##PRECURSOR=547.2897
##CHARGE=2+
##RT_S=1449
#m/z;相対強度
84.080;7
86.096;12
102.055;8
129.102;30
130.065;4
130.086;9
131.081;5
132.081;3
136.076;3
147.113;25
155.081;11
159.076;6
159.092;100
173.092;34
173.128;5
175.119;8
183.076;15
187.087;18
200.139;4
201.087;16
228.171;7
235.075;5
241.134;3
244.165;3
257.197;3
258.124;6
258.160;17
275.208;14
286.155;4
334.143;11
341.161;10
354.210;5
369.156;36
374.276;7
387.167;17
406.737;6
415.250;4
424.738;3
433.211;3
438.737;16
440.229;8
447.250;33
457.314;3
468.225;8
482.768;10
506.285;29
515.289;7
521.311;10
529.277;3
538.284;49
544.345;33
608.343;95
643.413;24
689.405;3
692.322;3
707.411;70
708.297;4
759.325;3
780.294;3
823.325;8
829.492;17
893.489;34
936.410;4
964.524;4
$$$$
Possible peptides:
  EAWVSM[Oxidation]VKK (prob. 99%)
Calculated monoisotopic mass: 1092.5638 Da; Precursor error: +1.0 ppm; Matched intensity: 82%; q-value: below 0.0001; Observed mass: 1092.565 Da; Order not shown by the fragments: none
Peaks accounted for: imm. K-NH3 (84.080); a(1) (102.055); y(1)-H2O (129.102); y(1)-NH3 (130.086); y(1) (147.113); imm. W (159.092); a(2) (173.092); b(2)-H2O (183.076); b(2) (201.087); internal VK (228.171); internal SM[Oxidation] (235.075); y(2)-H2O (257.197); internal AW (258.124); internal WV-CO (258.160); y(2) (275.208); internal WV (286.155); internal VSM[Oxidation] (334.143); y(6)^2 (354.210); b(3)-H2O (369.156); y(3) (374.276); b(3) (387.167); y(7)-CH4SO^2 (415.250); internal VSM[Oxidation]V (433.211); y(7)-NH3^2 (438.737); y(7)^2 (447.250); y(4)-CH4SO (457.314); b(4)-H2O (468.225); y(8)^2 (482.768); p-CH4SO^2 (515.289); y(4) (521.311); p-H2O^2 (538.284); y(5)-CH4SO (544.345); y(5) (608.343); y(6)-CH4SO (643.413); y(6)-H2O (689.405); y(6) (707.411); y(7)-CH4SO (829.492); y(7) (893.489); y(8) (964.524)

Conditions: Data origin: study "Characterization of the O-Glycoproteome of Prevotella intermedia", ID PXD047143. Species: Prevotella intermedia ATCC 25611 = DSM 20706. Experimental condition: strain: ATCC 25611. Cleaved with trypsin. Source instrument: Orbitrap Fusion Lumos.